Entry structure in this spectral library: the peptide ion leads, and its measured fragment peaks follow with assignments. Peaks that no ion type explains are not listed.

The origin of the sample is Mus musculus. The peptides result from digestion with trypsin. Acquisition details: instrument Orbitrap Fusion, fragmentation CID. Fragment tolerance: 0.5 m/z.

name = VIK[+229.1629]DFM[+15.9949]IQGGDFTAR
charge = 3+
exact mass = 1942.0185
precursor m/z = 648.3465
mass/charge   Relative [%]  ion
=========================================
483.0         13            y9 2+
490.6         58            b6 2+
494.2         17            y4
547.2         53            b7 2+
556.5         28            y10 2+
570.4         20            b3
611.2         71            b8 2+
639.8         32            b9 2+
685.4         16            b4
723.3         100           y7
724.4         32            y7 M+1
832.5         18            b5
833.4         9             b5 M+1
851.4         60            y8
852.5         22            y8 M+1
964.4         32            y9
965.5         14            y9 M+1
979.5         9             b6
How sure: very high, 99%

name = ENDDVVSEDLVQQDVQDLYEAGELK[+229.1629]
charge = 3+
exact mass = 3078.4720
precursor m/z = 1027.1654
mass/charge   Relative [%]  ion
=========================================
376.5         60            y1
489.5         55            y2
490.4         10            y2 M+1
672.4         25            b6 or b12 2+
675.4         77            y4
676.4         18            y4 M+1
746.4         25            y5
869.3         45            y13 2+
875.5         36            y6
876.5         12            y6 M+1
888.3         11            b8
932.9         58            y14 2+
1003.2        11            b9
1038.4        21            y7
1096.6        11            y17 2+
1103.4        20            b19 2+
1116.4        22            b10
1117.5        12            b10 M+1
1158.8        19            b20-H2O 2+
1195.8        10            y19-H2O 2+
1202.9        30            b21 2+
1204.8        87            y19 2+
1215.4        78            b11
1216.4        43            b11 M+1
1231.5        16            b22 2+
1254.2        17            y20 2+
1296.5        39            b23 2+
1343.4        25            b12 or b24-H2O 2+
1352.8        100           b24 2+
How sure: very high, 99%

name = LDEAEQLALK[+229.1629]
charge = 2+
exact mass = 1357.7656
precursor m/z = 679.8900
mass/charge   Relative [%]  ion
=========================================
376.4         53            y1
377.3         9             y1 M+1
429.3         4             b4
489.5         39            y2
490.5         7             y2 M+1
558.3         8             b5
560.4         45            y3
561.5         11            y3 M+1
669.4         4             b6-NH3
670.9         100           parent-H2O 2+
673.4         17            y4
781.4         5             b7-H2O
799.4         22            b7
800.4         9             b7 M+1
801.5         10            y5
870.4         21            b8
871.4         6             b8 M+1
983.5         32            b9
How sure: high, 85%
Lower-ranked matches: LDEAEQIALK[+229.1629] - very low, 10%

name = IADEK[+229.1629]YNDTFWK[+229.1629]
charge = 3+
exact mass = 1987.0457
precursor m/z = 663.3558
mass/charge   Relative [%]  ion
=========================================
376.5         40            y1
377.4         8             y1 M+1
475.4         4             b6 2+
562.5         100           y2
563.5         26            y2 M+1
589.9         17            b8 2+
640.8         34            b9 2+
657.4         11            parent-H2O 3+
691.6         9             y3-H2O
709.5         31            y3
710.5         16            y3 M+1
714.3         51            b10 2+
786.4         4             b5
798.0         10            b11-H2O 2+
807.4         20            b11 2+
810.5         16            y4
811.7         8             y4 M+1
902.5         6             y10 2+
925.4         8             y5
926.4         4             y5 M+1
How sure: very high, 99%